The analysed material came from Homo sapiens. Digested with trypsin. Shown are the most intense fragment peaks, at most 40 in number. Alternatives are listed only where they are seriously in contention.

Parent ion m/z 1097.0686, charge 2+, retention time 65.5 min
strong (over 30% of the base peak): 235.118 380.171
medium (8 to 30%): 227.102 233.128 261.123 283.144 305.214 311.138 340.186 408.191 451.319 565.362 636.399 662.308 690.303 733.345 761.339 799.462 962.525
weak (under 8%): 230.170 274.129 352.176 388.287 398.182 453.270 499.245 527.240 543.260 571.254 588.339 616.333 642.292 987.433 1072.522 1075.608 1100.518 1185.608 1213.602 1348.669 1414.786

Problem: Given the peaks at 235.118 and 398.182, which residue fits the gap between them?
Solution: Observed 163.064, residue mass 163.063, matched to tyrosine (Y).

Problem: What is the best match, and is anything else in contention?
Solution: HPYFYAPELLYYANK(+304.21)
Match confidence: 99%

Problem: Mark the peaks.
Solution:
* 451.319 = y1
* 565.362 = y2
* 636.399 = y3
* 799.462 = y4
* 962.525 = y5
* 1075.608 = y6
* 1414.786 = y9
* 235.118 = b2
* 398.182 = b3
* 380.171 = b3-H2O
* 527.240 = b4-H2O
* 690.303 = b5-H2O
* 761.339 = b6-H2O
* 987.433 = b8-H2O
* 1100.518 = b9-H2O
* 1213.602 = b10-H2O
* 227.102 = internal PE
* 233.128 = internal PY-CO
* 261.123 = internal PY
* 283.144 = internal YF-CO
* 311.138 = internal YF
* 340.186 = internal PEL
* 408.191 = internal PYF
* 453.270 = internal PELL
* 571.254 = internal PYFY
* 616.333 = internal PELLY
* 642.292 = internal PYFYA
* 305.214 = whole tag